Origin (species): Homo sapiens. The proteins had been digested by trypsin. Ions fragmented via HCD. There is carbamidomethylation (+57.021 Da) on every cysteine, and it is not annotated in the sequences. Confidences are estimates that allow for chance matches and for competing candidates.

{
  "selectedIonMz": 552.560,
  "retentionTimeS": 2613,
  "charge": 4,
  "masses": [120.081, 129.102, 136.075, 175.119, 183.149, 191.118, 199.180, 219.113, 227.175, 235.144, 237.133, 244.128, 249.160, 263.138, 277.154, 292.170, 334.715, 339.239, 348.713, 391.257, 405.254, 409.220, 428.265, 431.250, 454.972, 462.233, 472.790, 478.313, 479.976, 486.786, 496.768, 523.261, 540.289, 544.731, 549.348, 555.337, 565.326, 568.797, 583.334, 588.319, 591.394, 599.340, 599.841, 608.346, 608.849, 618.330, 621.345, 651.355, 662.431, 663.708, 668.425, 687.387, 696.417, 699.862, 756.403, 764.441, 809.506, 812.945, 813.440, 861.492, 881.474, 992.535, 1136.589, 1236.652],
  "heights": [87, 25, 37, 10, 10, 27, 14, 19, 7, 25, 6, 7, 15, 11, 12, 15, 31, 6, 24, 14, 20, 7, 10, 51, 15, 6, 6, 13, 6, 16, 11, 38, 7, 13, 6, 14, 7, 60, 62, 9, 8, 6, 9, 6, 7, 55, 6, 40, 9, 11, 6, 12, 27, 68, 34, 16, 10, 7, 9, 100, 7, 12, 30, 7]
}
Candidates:
1. FAKVHILYVGSMPLKNSFR (0.99)
Calculated monoisotopic mass: 2206.2085 Da
Intensity explained: 87%
Cleavages seen: 16 of 18
Order not fixed by the main ion series: K3-V4, S17-F18
Identified fragments: 175.119 y1, 409.220 y3, 523.261 y4, 651.355 y5, 764.441 y6, 861.492 y7, 431.250 y7(2+), 992.535 y8, 496.768 y8(2+), 540.289 y9(2+), 1136.589 y10, 568.797 y10(2+), 618.330 y11(2+), 699.862 y12(2+), 756.403 y13(2+), 812.945 y14(2+), 881.474 y15(2+), 663.708 y17(3+), 687.387 y18(3+), 219.113 b2, 583.334 b5, 292.170 b5(2+), 696.417 b6, 348.713 b6(2+), 809.506 b7, 405.254 b7(2+), 486.786 b8(2+), 608.346 b11(2+), 428.265 b4-H2O, 565.326 b5-H2O, 599.340 b11-H2O(2+), 191.118 a2, 555.337 a5, 668.425 a6, 199.180 internal IL-CO, 227.175 internal IL, 235.144 internal YV-CO, 237.133 internal VH, 244.128 internal VGS, 249.160 internal LY-CO, 263.138 internal YV, 277.154 internal LY, 339.239 internal PLK, 478.313 internal KVHI, 120.081 immonium F, 136.075 immonium Y, 599.841 b11-H2O(2+)+i, 608.849 b11(2+)+i, 813.440 y14(2+)+i